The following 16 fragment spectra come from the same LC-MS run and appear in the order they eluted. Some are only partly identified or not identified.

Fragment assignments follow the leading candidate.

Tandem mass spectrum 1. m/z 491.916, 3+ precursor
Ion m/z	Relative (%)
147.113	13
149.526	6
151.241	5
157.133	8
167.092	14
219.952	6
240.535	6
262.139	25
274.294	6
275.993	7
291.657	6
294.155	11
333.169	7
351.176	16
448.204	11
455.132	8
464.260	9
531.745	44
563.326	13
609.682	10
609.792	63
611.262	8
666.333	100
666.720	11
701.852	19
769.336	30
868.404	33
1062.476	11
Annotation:
ion	m/z
y12++	666.333
y11++	609.792
y9++	531.745
y8+	868.404
y7+	769.336
y2+	262.139
y13++	701.852
int GVH[Carbamidomethyl]	351.176
y1+	147.113
int VH[Carbamidomethyl]	294.155
y9+	1062.476
y4+	448.204
int LGVH[Carbamidomethyl]	464.260
y5+	611.262
Best candidate: AALGVH[Carbamidomethyl]VSAYGEDK [probable, 90%]

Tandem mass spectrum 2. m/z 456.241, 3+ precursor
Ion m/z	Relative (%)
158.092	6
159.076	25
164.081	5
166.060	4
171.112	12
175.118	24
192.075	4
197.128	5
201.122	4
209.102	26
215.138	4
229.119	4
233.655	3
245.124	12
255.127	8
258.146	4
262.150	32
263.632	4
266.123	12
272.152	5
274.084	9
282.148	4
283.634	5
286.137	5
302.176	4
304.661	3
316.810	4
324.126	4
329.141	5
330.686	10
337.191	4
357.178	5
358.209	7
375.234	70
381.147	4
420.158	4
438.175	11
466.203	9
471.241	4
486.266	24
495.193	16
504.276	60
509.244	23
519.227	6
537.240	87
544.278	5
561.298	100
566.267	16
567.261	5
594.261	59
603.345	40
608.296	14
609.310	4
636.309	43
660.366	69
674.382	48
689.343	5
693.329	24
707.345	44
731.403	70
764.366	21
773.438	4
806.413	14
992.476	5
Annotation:
ion	m/z
y4+	561.298
b6+	537.240
y3+	375.234
y6+	731.403
y5+	660.366
b8+	707.345
b7+	636.309
y2+	262.150
b2+	209.102
y1+	175.118
a6+	509.244
b9+	806.413
int VA	171.112
y2-NH3+	245.124
b5+	438.175
y5++	330.686
y3-NH3+	358.209
y1-NH3+	158.092
b6-H2O+	519.227
int AVE[Carbamidomethyl]	357.178
int VE[Carbamidomethyl]	286.137
b10+	992.476
b4+	381.147
int VE[Carbamidomethyl]-CO	258.146
b5-H2O+	420.158
int LS	201.122
b3+	324.126
Best candidate: AHDGGVVAVE[Carbamidomethyl]LSR [uncertain, 50%]; alternatively AH[Carbamidomethyl]DGGVVAVELSR [outside chance, 10%]; alternatively [Carbamidomethyl]-AHDGGVVAVELSR [outside chance, 10%]; alternatively AHD[Carbamidomethyl]GGVVAVELSR [outside chance, 5%]
The doubt is over which residue is modified.

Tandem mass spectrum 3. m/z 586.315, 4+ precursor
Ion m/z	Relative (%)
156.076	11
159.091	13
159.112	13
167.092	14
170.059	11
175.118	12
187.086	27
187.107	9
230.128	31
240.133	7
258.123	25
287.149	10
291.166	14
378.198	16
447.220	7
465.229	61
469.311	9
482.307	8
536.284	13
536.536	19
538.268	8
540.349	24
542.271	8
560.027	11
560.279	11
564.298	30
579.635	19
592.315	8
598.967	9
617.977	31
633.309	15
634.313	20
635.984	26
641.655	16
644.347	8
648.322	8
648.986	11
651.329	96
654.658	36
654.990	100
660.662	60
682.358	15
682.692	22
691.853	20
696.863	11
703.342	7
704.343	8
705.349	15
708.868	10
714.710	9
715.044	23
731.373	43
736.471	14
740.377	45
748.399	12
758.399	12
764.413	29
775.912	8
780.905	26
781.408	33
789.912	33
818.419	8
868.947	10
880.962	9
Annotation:
ion	m/z
y7+	651.329
y5+	465.229
b13++	740.377
b13-H2O++	731.373
b14-NH3++	781.408
b14++	789.912
y6+	564.298
y8+	764.413
b14-H2O++	780.905
b5+	540.349
y4+	378.198
b7+	736.471
y3+	291.166
b12++	696.863
y2-NH3+	187.107
b16-H2O++	880.962
b4+	469.311
y5-H2O+	447.220
b2-NH3+	240.133
Best candidate: KQIVAPVPH[Carbamidomethyl]DSYSVLSVSSSGK [favoured, 65%]; alternatively KQIVAPVPHD[Carbamidomethyl]SYSVLSVSSSGK [outside chance, 5%]
The doubt is over which residue is modified.

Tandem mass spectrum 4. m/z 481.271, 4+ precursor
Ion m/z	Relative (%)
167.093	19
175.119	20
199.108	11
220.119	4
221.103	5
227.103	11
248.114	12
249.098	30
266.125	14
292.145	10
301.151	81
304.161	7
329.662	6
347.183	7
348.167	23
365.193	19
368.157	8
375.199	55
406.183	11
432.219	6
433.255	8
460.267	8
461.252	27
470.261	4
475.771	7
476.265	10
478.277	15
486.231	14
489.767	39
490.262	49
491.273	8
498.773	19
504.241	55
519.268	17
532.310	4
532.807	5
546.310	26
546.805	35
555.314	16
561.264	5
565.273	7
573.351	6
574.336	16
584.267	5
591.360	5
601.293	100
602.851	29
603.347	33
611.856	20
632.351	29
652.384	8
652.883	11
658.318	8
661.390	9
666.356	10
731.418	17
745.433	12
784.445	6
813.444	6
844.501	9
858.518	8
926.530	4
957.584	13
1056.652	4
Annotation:
ion	m/z
y5+	601.293
y5++	301.151
y3+	375.199
y4+	504.241
b8-NH3++	490.262
b8-H2O++	489.767
b9-NH3++	546.805
b10-NH3++	603.347
b2-NH3+	249.098
b10-H2O++	602.851
int PNH[Carbamidomethyl]IL	632.351
b4-NH3+	461.252
b9-H2O++	546.310
b3-NH3+	348.167
b10++	611.856
y1+	175.119
b8++	498.773
b3+	365.193
int PNH[Carbamidomethyl]ILV	731.418
int IPNH[Carbamidomethyl]	519.268
b5-NH3+	574.336
b9++	555.314
b4+	478.277
y4-H2O+	486.231
b2+	266.125
b2-H2O+	248.114
int PE	227.103
b11-NH3++	652.883
int PE-CO	199.108
int PNH[Carbamidomethyl]	406.183
y11++	666.356
y5-H2O++	292.145
b11++	661.390
b11-H2O++	652.384
b4-H2O+	460.267
b3-H2O+	347.183
y2+	304.161
y7+	813.444
b7-H2O+	784.445
b5-H2O+	573.351
b5+	591.360
y5-NH3+	584.267
y8+	926.530
Best candidate: QHVIIPNH[Carbamidomethyl]ILVPEAER [favoured, 75%]

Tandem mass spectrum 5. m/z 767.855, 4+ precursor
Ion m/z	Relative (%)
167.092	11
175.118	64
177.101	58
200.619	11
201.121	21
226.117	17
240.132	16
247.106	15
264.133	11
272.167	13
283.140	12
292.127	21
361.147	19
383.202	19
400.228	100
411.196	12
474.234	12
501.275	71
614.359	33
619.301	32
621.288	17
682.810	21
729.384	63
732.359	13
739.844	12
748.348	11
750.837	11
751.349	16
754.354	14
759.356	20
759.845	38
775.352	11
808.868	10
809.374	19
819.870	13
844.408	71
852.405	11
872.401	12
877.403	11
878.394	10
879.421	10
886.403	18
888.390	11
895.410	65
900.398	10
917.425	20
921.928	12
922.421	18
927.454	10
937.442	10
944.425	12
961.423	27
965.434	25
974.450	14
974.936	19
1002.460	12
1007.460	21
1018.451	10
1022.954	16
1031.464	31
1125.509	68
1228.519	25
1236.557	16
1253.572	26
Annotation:
ion	m/z
y3+	400.228
y4+	501.275
y7+	844.408
b15++	895.410
y1+	175.118
y6+	729.384
a1+	177.101
y5+	614.359
b18++	1031.464
b25+++	965.434
b2+	292.127
y8+	1007.460
int SL	201.121
b3-H2O+	361.147
y3-NH3+	383.202
b15-H2O++	886.403
b16-NH3++	922.421
b5+	621.288
int PQ	226.117
b12++	751.349
b18-NH3++	1022.954
b17++	974.450
b6-NH3+	732.359
b16-H2O++	921.928
b4-H2O+	474.234
a2+	264.133
y3++	200.619
y14-H2O++	775.352
Best candidate: [Carbamidomethyl]-FSSLEKPQFDHQNSSASNYDDLTPQR [uncertain, 40%]

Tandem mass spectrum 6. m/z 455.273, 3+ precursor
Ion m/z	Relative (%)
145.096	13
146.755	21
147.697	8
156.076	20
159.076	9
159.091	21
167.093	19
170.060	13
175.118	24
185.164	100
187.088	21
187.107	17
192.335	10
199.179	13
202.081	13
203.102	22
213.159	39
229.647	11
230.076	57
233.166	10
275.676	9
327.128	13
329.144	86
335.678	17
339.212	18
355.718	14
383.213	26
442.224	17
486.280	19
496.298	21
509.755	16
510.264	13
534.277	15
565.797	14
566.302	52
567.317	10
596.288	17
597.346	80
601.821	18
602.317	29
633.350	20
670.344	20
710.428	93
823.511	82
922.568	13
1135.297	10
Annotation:
ion	m/z
a2+	185.164
y6+	710.428
int VND	329.144
y7+	823.511
y5+	597.346
int ND	230.076
b2+	213.159
y3+	383.213
y1+	175.118
y4+	496.298
b4+	442.224
y6++	355.718
y8+	922.568
int ND-CO	202.081
y10-H2O++	567.317
Best candidate: LVNDVLLTLHAR [secure, 99%]

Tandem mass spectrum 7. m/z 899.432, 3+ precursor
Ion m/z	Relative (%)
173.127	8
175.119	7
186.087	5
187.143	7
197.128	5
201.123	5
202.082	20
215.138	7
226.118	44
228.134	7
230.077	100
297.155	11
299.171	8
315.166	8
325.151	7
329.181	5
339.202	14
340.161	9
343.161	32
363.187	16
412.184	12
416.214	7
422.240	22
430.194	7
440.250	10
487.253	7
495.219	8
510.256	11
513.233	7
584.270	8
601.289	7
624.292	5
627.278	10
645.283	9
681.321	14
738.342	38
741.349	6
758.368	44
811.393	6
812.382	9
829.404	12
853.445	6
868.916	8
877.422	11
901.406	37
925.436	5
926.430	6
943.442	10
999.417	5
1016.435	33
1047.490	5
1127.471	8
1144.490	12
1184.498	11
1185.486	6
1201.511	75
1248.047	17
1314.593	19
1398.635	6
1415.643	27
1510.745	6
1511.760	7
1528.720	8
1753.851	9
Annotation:
ion	m/z
b2+	230.077
y11+	1201.511
int PQ	226.118
b7+	758.368
y7+	738.342
y8+	901.406
y9+	1016.435
b3+	343.161
y13+	1415.643
a2+	202.082
y12+	1314.593
y3+	363.187
int PQL	339.202
y6+	681.321
y10+	1144.490
b8+	829.404
b4-H2O+	412.184
y16++	877.422
y4+	510.256
int PQLT	440.250
b9+	943.442
b6-H2O+	627.278
b6+	645.283
b8-NH3+	812.382
int NPQ	340.161
y16+	1753.851
a3+	315.166
y14+	1528.720
y10-NH3+	1127.471
int IS-CO	173.127
y16-NH3++	868.916
int NLA	299.171
int LT-CO	187.143
b4+	430.194
b3-H2O+	325.151
int NL	228.134
int LT	215.138
int ISTN	416.214
b5-H2O+	513.233
b8-H2O+	811.393
int IS	201.123
b9-H2O+	925.436
y5+	624.292
int TNL	329.181
int AN	186.087
int LT-H2O	197.128
Best candidate: [Carbamidomethyl]-DGISTNLANPQLTLGQDYGGNFSEK [uncertain, 50%]; alternatively D[Carbamidomethyl]GISTNLANPQLTLGQDYGGNFSEK [outside chance, 20%]
The doubt is over which residue is modified.

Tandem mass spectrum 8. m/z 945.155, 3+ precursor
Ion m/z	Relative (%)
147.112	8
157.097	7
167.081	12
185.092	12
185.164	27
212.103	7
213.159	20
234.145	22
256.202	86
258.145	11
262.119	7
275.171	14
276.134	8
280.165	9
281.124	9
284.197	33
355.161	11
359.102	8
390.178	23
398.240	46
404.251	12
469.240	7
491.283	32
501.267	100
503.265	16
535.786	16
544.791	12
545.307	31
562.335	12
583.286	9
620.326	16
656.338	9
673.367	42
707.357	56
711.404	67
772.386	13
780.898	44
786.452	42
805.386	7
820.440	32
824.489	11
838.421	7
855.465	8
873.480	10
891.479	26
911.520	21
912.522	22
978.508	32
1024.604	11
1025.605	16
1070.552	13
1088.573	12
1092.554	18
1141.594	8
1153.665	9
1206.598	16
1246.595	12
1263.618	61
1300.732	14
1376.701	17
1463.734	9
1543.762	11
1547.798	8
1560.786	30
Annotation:
ion	m/z
a2+	256.202
y13+	1263.618
y7+	707.357
b3+	398.240
y16++	780.898
b5+	673.367
b6+	786.452
b2+	284.197
y5+	491.283
y8+	820.440
y10+	978.508
b4+	545.307
y16+	1560.786
y9+	891.479
int NFQ	390.178
y2+	234.145
y11+	1092.554
y14+	1376.701
int LNFQ	503.265
y12+	1206.598
y6+	620.326
y16-NH3++	772.386
b9+	1088.573
y4+	404.251
int PS-H2O	167.081
int PS	185.092
y13-NH3+	1246.595
int SLG	258.145
y16-NH3+	1543.762
b7+	873.480
b5-NH3+	656.338
int PSLGNN	583.286
y15+	1463.734
y1+	147.112
b7-H2O+	855.465
int FQ	276.134
b10-H2O+	1141.594
int NF	262.119
int NP	212.103
int PS-CO	157.097
int PSLGN	469.240
Best candidate: [Carbamidomethyl]-LLNFQLSNTANPSLGNNSALSESGLSK [uncertain, 40%]

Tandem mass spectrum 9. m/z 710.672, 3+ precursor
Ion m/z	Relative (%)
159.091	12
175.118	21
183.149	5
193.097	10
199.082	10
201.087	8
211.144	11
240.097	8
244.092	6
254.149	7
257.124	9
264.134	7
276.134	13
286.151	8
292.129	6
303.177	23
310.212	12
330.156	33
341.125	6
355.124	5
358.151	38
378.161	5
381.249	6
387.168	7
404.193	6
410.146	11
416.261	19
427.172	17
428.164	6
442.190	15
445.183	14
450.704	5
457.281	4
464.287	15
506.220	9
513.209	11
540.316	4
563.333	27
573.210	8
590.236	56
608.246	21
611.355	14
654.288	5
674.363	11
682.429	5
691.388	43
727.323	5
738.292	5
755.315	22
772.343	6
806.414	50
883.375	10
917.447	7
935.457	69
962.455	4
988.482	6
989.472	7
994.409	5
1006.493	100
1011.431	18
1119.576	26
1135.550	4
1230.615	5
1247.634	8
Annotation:
ion	m/z
y8+	1006.493
y7+	935.457
b4-H2O+	590.236
y6+	806.414
y5+	691.388
b2+	358.151
a2+	330.156
y4+	563.333
y9+	1119.576
y2+	303.177
b5+	755.315
y1+	175.118
b4+	608.246
y3+	416.261
b7+	1011.431
b3-H2O+	427.172
b3+	445.183
int FQ	276.134
Imm-W	159.091
y5-NH3+	674.363
b6+	883.375
int QQ	257.124
y10+	1247.634
int AE	201.087
y2-NH3+	286.151
y7-H2O+	917.447
y8-NH3+	989.472
int DQ	244.092
int FQQ	404.193
b2-NH3+	341.125
y8-H2O+	988.482
b5-NH3+	738.292
a5+	727.323
b7-NH3+	994.409
y10-NH3+	1230.615
Best candidate: [Carbamidomethyl]-NWSYFQQLAEDQFIQR [favoured, 65%]

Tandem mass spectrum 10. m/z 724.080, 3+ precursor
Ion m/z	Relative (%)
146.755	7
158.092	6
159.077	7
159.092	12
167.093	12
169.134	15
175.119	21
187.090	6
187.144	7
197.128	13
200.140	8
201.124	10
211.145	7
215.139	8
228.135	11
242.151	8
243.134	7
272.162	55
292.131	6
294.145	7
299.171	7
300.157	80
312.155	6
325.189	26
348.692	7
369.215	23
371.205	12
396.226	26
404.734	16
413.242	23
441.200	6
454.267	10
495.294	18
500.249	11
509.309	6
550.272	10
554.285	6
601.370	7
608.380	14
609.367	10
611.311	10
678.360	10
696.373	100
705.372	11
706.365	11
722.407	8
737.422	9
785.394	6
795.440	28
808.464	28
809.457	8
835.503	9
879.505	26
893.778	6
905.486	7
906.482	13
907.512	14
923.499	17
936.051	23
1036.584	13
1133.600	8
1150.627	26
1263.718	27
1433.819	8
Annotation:
ion	m/z
y6+	696.373
b2+	300.157
a2+	272.162
b7+	808.464
y7+	795.440
y11+	1263.718
int PVQ	325.189
y10+	1150.627
int PVQA	396.226
y16++	879.505
b3+	413.242
y17++	936.051
int PVQAV	495.294
y8+	923.499
int PV-CO	169.134
int PVQAVL	608.380
y8-NH3+	906.482
int PV	197.128
y9+	1036.584
y3+	371.205
int VQ	228.135
y4+	500.249
b5+	609.367
y6-H2O+	678.360
b6+	737.422
int LQ	242.151
y10-NH3+	1133.600
int VQ-CO	200.140
int EL-CO	215.139
y13+	1433.819
int LP	211.145
int VQA	299.171
int EL	243.134
y6++	348.692
y8-H2O+	905.486
Best candidate: [Carbamidomethyl]-LELPVQAVLNLQVPVEHSK [uncertain, 50%]; alternatively LE[Carbamidomethyl]LPVQAVLNLQVPVEHSK [outside chance, 20%]
The doubt is over which residue is modified.

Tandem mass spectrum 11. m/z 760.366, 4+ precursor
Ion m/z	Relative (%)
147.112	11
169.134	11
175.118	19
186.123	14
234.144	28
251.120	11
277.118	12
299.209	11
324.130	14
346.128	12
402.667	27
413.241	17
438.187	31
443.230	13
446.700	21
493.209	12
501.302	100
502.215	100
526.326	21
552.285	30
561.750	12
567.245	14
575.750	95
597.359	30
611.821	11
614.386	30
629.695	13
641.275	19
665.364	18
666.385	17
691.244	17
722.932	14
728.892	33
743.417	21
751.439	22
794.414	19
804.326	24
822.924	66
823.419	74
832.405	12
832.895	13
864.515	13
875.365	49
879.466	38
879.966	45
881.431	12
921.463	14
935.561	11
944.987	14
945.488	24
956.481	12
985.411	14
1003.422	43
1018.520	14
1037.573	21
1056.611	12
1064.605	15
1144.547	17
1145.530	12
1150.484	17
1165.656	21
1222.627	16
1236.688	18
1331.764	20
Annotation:
ion	m/z
b8++	502.215
y5+	501.302
b9++	575.750
y16++ M+1	823.419
y16++	822.924
b7+	875.365
y17++ M+1	879.966
b8+	1003.422
y17++	879.466
y14++	728.892
b7++	438.187
y6-NH3+	597.359
y6+	614.386
y2+	234.144
b6++	402.667
y18++ M+1	945.488
b6+	804.326
y7+	751.439
y11+	1165.656
b10++	641.275
y15++	794.414
y12+	1236.688
b9+	1150.484
b5+	691.244
y10+	1064.605
y18++	944.987
y19++	1018.520
b8-H2O+	985.411
b2+	324.130
b8-H2O++	493.209
b5++	346.128
y1+	147.112
y9+	935.561
Best candidate: EH[Carbamidomethyl]HDDLAQFMLGMGYATEALHLPGISK [outside chance, 35%]; alternatively [Carbamidomethyl]-EHHDDLAQFMLGMGYATEALHLPGISK [outside chance, 30%]; alternatively E[Carbamidomethyl]HHDDLAQFMLGMGYATEALHLPGISK [outside chance, 10%]
The doubt is over which residue is modified.

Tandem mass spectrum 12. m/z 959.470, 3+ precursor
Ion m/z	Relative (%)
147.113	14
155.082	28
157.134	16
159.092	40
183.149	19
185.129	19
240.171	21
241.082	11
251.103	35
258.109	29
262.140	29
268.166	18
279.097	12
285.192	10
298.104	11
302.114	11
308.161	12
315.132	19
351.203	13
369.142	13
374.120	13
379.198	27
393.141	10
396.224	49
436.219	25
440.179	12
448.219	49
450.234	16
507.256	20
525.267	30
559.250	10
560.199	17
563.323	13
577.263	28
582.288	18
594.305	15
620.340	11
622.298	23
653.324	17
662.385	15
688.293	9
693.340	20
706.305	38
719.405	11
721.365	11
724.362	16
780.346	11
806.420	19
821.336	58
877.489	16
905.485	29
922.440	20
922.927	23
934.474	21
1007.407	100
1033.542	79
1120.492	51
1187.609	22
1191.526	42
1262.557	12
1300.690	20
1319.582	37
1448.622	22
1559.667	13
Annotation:
ion	m/z
y7+	1007.407
b10+	1033.542
y6+	821.336
y8+	1120.492
int QPGI	396.224
y3+	448.219
y9+	1191.526
Imm-W	159.092
y5+	706.305
y11+	1319.582
int PGIQE	525.267
b9+	905.485
y2+	262.140
int QE	258.109
int PG	155.082
y4+	577.263
int D[Dehydrated]LPA	379.198
b12+	1187.609
y12+	1448.622
b13+	1300.690
y16++	922.440
int QEG	315.132
b2+	185.129
int PGI	268.166
int PGIQEG	582.288
int WDEE	560.199
a9+	877.489
a2+	157.134
b7+	662.385
y1+	147.113
y13-NH3+	1559.667
int DEE	374.120
int D[Dehydrated]LP	308.161
y10+	1262.557
int WD	302.114
b8+	719.405
y13-NH3++	780.346
y4-H2O+	559.250
y5-H2O+	688.293
Best candidate: ALVD[Dehydrated]LPAGWQPGIQEGAALWDEEWDK [favoured, 80%]

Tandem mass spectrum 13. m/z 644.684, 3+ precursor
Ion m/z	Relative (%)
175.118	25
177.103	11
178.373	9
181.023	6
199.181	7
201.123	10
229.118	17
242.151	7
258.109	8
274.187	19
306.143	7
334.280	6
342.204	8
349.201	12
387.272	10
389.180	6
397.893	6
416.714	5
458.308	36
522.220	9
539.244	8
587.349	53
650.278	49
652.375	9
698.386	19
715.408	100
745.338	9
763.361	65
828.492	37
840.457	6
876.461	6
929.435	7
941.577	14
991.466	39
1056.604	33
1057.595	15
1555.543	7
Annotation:
ion	m/z
y6+	715.408
b6+	763.361
y5+	587.349
b5+	650.278
b8+	991.466
y7+	828.492
y4+	458.308
y9+	1056.604
y1+	175.118
y2+	274.187
y6-NH3+	698.386
int LD	229.118
y8+	941.577
y6-H2O++	349.201
a1+	177.103
y3+	387.272
int LD-CO	201.123
b4+	522.220
int LLD	342.204
int QE	258.109
int QL	242.151
b2+	306.143
b3-H2O+	389.180
Best candidate: [Carbamidomethyl]-FTTDQLLDLLQEAIVR [favoured, 70%]

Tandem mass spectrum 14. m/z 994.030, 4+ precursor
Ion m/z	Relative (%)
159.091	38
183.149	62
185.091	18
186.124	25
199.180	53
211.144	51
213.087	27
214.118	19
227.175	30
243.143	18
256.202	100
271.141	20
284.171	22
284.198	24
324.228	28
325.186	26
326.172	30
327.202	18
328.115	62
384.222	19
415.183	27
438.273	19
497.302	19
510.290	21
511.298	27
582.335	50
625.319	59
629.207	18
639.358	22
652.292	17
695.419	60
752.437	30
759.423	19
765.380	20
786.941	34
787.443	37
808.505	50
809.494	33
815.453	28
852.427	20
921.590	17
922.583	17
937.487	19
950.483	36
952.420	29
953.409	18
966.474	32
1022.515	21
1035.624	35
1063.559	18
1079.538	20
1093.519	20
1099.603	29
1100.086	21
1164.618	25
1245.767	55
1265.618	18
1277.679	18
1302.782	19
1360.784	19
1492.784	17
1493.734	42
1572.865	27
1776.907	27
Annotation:
ion	m/z
int DDP	328.115
y6+	695.419
y17+++	625.319
y11+	1245.767
a2+	199.180
y5+	582.335
y7+	808.505
Imm-W	159.091
y14++ M+1	787.443
y9+	1035.624
y14++	786.941
b2+	227.175
int LDP	326.172
int PLL	324.228
y4+	511.298
y14+	1572.865
b15+	1776.907
int DLEG	415.183
int PLN	325.186
y2+	284.171
int PLLAD	510.290
b16++	937.487
y12+	1360.784
int PLNI	438.273
int PDDPLN	652.292
y8+	921.590
Best candidate: LIWTIAEH[Carbamidomethyl]IDLEGLDPLLADDPDDPLNIIIANIHK [outside chance, 20%]; alternatively [Carbamidomethyl]-LIWTIAEHIDLEGLDPLLADDPDDPLNIIIANIHK [outside chance, 5%]; alternatively LIWTIAE[Carbamidomethyl]HIDLEGLDPLLADDPDDPLNIIIANIHK [outside chance, 5%]
The doubt is over which residue is modified.

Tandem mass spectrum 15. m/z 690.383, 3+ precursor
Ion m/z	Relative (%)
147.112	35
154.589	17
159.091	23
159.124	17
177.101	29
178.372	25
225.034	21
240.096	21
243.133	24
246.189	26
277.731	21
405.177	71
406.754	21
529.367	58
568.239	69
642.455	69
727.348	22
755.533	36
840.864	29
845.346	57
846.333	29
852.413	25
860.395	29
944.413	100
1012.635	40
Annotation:
ion	m/z
b7+	944.413
b3+	405.177
y6+	642.455
b4+	568.239
y5+	529.367
b6+	845.346
y9+	1012.635
y7+	755.533
y1+	147.112
a1+	177.101
int LE	243.133
Best candidate: [Carbamidomethyl]-FAEYYNVLEQILGVLIK [favoured, 70%]

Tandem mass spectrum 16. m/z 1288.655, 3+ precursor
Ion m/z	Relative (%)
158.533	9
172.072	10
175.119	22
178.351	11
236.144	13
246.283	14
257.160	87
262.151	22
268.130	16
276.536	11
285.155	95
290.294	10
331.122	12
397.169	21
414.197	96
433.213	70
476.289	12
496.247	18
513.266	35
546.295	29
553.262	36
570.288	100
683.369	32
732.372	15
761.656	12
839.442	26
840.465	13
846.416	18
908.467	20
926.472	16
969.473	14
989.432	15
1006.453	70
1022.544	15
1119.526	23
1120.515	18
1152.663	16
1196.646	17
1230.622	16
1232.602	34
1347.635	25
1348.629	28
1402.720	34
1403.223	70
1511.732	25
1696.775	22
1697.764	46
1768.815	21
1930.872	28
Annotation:
ion	m/z
b5+	570.288
b3+	414.197
b2+	285.155
a2+	257.160
y8+	1006.453
y4+	433.213
b5-NH3+	553.262
b4+	513.266
y10+	1232.602
b6+	683.369
y5+	546.295
y16+	1930.872
y11+ M+1	1348.629
y11+	1347.635
y9+	1119.526
y2+	262.151
y1+	175.119
y14+	1696.775
b3-NH3+	397.169
y7+	846.416
b4-NH3+	496.247
b2-NH3+	268.130
y6+	732.372
y8-NH3+	989.432
b1+	172.072
Best candidate: [Carbamidomethyl]-NLEVGIPTLLEDGISLLVYAGEYDLIC[Carbamidomethyl]NWLGNSR [probable, 90%]

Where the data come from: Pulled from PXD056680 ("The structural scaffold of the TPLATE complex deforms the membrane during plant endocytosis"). The sample derives from Arabidopsis thaliana. Digested with trypsin.